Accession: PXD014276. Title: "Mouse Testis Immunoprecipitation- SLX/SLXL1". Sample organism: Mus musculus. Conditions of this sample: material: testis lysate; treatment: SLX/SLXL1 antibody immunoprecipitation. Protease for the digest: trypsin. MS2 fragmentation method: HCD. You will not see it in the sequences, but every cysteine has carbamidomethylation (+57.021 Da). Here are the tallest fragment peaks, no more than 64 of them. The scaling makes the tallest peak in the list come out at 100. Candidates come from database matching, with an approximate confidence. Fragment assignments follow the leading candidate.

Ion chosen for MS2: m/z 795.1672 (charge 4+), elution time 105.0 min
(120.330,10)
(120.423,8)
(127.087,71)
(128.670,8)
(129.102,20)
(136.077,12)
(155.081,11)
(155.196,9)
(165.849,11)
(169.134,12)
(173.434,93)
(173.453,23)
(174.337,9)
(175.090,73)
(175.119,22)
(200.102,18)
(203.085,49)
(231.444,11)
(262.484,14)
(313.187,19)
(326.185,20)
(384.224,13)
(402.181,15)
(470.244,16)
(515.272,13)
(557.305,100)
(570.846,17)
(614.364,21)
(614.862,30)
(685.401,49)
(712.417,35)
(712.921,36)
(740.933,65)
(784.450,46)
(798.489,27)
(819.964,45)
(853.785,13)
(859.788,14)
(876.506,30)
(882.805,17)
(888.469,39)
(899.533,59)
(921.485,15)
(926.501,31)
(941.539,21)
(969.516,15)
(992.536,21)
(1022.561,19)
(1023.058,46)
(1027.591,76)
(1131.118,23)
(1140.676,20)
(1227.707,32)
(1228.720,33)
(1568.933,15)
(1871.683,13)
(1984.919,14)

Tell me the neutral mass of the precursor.
Computed: 3176.640 Da. Method: (m/z − 1.00728) × 4.

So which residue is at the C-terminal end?
That is arginine (R).

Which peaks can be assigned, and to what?
557.305 y5, 1027.591 y9, 175.090 a2, 127.087 internal-GP-28, 740.933 y14^2, 899.533 y8, 685.401 y6, 203.085 b2, 784.450 y15^2, 819.964 y16^2, 888.469 y25^3, 712.921 y13^2 iso1, 712.417 y13^2, 1228.720 y11 iso1, 1227.707 y11, 614.862 y11^2 iso1, 876.506 y17^2, 798.489 y7, 175.119 y1, 614.364 y11^2, 992.536 y29^3, 1140.676 y10, 313.187 internal-AGAL, 1022.561 y19^2, 200.102 internal-AGA, 570.846 y10^2, 402.181 b5, 136.077 immonium Y, 155.081 internal-GP

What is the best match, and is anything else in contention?
AMAGALSTSESKYEIASGPVSLQTLKPVADR (99%)